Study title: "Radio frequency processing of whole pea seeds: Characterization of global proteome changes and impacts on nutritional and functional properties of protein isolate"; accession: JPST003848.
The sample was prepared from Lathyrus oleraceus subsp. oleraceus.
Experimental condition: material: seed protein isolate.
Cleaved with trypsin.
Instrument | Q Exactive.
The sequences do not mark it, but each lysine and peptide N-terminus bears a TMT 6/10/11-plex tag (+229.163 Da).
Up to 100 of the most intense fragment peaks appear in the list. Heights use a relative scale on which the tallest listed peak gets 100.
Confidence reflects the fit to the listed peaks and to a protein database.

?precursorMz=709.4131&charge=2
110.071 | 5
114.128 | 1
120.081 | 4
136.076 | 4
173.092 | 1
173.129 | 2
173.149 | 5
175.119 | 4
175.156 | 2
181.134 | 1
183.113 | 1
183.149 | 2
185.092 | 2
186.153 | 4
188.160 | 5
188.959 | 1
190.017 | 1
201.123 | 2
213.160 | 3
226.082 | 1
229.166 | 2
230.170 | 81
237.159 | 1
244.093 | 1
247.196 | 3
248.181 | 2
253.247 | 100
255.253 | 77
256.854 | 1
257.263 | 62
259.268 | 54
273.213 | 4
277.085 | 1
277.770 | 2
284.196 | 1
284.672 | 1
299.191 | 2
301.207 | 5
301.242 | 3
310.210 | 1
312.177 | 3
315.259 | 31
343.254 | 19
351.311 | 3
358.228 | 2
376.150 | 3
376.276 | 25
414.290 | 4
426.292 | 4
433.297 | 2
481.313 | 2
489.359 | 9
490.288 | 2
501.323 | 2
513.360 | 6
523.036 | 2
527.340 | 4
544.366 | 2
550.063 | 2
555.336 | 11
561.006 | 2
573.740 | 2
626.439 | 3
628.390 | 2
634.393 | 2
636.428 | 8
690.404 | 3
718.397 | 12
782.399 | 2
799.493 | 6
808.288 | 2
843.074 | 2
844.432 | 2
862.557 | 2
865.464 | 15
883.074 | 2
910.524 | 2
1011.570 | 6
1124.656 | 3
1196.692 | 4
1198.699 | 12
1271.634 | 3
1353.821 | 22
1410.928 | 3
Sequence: IM(+15.99)EYFIK 0.99
Formula: C62[13C]8H110N10[15N]2O16S | Cleavages seen: 6 of 6 | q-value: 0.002 | Order taken from the database: none
Peak assignments:
  230.170 cleaved tag
  315.259 a1
  376.276 y1
  343.254 b1
  865.464 b5-CH4SO
  718.397 b4-CH4SO
  555.336 b3-CH4SO
  489.359 y2
  636.428 y3
  799.493 y4
  1011.570 y6-CH4SO
  426.292 b2-CH4SO
  120.081 F immonium
  136.076 Y immonium
  782.399 b4
  910.524 y5-H2O
  490.288 b2